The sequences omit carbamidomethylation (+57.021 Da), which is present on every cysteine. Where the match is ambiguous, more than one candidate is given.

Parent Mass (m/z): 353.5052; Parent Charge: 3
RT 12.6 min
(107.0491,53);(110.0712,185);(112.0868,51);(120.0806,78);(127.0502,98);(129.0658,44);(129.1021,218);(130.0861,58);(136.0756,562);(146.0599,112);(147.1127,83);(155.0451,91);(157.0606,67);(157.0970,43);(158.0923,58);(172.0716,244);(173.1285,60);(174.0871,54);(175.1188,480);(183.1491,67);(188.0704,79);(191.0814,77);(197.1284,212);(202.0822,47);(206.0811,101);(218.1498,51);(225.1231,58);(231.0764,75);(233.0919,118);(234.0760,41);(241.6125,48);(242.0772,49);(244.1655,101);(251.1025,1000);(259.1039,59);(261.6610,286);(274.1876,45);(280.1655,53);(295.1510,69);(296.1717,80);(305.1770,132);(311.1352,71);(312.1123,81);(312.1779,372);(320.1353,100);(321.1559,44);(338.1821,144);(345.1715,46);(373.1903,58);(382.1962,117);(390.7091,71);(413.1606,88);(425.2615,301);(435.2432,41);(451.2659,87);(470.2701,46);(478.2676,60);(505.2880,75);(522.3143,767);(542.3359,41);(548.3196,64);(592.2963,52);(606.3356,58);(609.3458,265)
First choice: DYGNSPLHR (prob. 99%)
Chemical formula: C45H67N15O15
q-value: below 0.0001
Protein: Polypyrimidine tract-binding protein 1 (PTBP1, P26599)
Position in protein: 455-463
Organism: Homo sapiens
Observed mass: 1057.494 Da
Annotated peaks: 175.1188 -> y1, 312.1779 -> y2, 425.2615 -> y3, 522.3143 -> y4, 261.6610 -> y4^2, 609.3458 -> y5, 305.1770 -> y5^2, 390.7091 -> y7^2, 158.0923 -> y1-NH3, 295.1510 -> y2-NH3, 505.2880 -> y4-NH3, 296.1717 -> y5-H2O^2, 382.1962 -> y7-NH3^2, 251.1025 -> a2, 172.0716 -> internal GN, 174.0871 -> internal NS-CO, 202.0822 -> internal NS, 259.1039 -> internal GNS, 110.0712 -> immonium H, 112.0868 -> immonium R-NH3, 136.0756 -> immonium Y

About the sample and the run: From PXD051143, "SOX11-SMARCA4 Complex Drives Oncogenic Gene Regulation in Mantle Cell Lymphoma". Origin (species): Homo sapiens. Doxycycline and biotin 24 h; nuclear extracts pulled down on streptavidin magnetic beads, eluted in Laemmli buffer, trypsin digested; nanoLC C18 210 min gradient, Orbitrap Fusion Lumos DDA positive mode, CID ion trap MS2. Conditions of this sample: strain: JVM2; material: nuclear protein extract; genotype: BioID2-SOX11 fusion; treatment: doxycycline 0.1 ug/mL and biotin 50 uM; time: 24 h; extract: streptavidin pull-down of biotinylated proteins. The protease here was trypsin. Mass spectrometer Orbitrap Fusion Lumos, fragmentation HCD.